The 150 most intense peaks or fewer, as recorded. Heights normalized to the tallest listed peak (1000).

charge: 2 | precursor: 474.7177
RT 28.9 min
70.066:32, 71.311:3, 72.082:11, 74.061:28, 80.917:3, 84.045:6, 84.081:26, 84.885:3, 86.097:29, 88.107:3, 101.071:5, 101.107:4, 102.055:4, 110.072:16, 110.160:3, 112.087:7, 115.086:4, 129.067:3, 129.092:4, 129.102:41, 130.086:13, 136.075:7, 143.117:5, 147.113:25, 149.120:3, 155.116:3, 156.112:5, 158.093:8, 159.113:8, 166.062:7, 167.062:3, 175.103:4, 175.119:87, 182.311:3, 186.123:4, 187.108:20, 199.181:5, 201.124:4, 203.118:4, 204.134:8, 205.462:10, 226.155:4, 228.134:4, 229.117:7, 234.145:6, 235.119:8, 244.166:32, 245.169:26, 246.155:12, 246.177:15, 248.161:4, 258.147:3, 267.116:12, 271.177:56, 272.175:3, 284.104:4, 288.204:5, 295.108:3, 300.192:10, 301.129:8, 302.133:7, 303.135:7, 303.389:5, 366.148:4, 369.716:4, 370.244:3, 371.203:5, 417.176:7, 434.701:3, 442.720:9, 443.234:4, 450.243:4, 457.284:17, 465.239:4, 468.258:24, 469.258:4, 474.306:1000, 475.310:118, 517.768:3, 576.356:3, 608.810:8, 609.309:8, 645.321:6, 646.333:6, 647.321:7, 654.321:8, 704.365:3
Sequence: M[Oxidation]FADPHSK
How sure: 0.99
Modified residues: oxidation on M1
Molecular formula: C41H61N11O13S
Monoisotopic mass: 947.4171 Da
Mass error: +3.9 ppm
Backbone bonds with an ion: 6 of 7
From protein: CLIP-associating protein 1 (CLASP1, Q7Z460)
Residues: 904-911
Taxon: Homo sapiens
Annotation: P immonium 70.066, K-NH3 immonium 84.081, K immonium 101.107, H immonium 110.072, y1-H2O 129.102, y1-NH3 130.086, y1 147.113, y2 234.145, a2 267.116, b2 295.108, b3 366.148, y3 371.203, b4-CH4SO 417.176, p-CH4SO 2+ 442.720, y4-H2O 450.243, y4 468.258, y4 iso1 469.258, y6 654.321

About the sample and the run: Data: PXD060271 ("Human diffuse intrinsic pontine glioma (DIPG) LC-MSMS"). Taxon: Homo sapiens. The peptides come from proteins digested with trypsin. Spectra were acquired by HCD fragmentation; the instrument was Q Exactive HF.